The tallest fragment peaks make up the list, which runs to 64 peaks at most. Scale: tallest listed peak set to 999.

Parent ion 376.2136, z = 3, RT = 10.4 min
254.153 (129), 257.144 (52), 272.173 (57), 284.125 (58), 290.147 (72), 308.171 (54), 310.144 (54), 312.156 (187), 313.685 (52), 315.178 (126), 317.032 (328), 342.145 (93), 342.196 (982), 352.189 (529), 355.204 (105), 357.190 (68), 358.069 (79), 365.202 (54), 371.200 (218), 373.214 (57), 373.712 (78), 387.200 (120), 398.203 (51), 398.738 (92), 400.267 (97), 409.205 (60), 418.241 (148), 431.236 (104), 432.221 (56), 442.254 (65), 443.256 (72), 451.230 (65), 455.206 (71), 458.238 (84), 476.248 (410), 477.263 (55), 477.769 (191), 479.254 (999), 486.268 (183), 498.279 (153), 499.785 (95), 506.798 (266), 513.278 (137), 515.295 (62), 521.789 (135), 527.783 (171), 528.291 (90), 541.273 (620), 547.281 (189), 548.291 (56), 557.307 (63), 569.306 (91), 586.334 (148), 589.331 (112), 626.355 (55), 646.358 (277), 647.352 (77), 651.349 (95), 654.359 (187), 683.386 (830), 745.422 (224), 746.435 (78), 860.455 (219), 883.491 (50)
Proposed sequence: ATASLPADKPR, probability 0.99
Chemical formula: C48H83N15O16 | Mass error: +4.2 ppm | Matched intensity: 26% | Taxon: Myxococcus xanthus | Measured neutral mass: 1125.619 Da | Residues the ladder does not order: P10-R11
Identified fragments: 272.173 [y2+], 400.267 [y3+], 515.295 [y4+], 586.334 [y5+], 683.386 [y6+], 342.196 [y6++], 398.738 [y7++], 883.491 [y8+], 442.254 [y8++], 477.769 [y9++], 528.291 [y10++], 569.306 [y5-NH3+], 284.125 [PAD internal]
Looks chimeric with: SARPELTEAR (3+), giving 315.178 [b3+], 476.248 [y4+], 541.273 [b5+], 589.331 [y5+], 654.359 [b6+]

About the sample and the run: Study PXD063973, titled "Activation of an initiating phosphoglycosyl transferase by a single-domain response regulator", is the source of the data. Species sampled: Myxococcus xanthus DK 1622. Experimental condition: strain: DK1622 background; material: cells. Enzyme: trypsin. Fragmentation by HCD; spectra measured on Orbitrap Exploris 480.